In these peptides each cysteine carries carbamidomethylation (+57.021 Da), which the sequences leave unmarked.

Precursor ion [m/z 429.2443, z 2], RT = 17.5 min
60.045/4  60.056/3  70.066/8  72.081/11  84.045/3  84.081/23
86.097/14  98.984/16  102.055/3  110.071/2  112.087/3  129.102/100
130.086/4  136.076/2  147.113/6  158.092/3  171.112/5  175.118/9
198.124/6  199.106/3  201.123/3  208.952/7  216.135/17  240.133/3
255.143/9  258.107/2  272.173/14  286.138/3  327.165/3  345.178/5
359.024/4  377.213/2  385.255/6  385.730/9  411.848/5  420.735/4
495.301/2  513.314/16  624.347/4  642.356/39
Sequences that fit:
* SKEQLPR 0.99
Modifications: none
Elemental formula: C36H64N12O12
Calculated monoisotopic mass: 856.4767 Da
Intensity explained: 55%
Cleavages seen: 6 of 6
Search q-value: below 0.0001
Protein's organism: Saccharomyces cerevisiae
Observed mass: 856.474 Da
Residues whose order the peaks leave open: none
Peak annotations:
175.12 → y1
272.17 → y2
385.26 → y3
513.31 → y4
642.36 → y5
385.73 → y6^2
216.14 → b2
345.18 → b3
158.09 → y1-17
255.14 → y2-17
495.30 → y4-18
624.35 → y5-18
377.21 → y6-17^2
198.12 → b2-18
199.11 → b2-17
327.17 → b3-18
60.05 → a1
420.74 → p-17^2
258.11 → internal-EQ
70.07 → immonium P
84.05 → immonium E-18
84.08 → immonium K-17
86.10 → immonium L/I
102.06 → immonium E
112.09 → immonium R-17

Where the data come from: The sample is from Saccharomyces cerevisiae. The protease used was trypsin. Instrument: Q Exactive, HCD.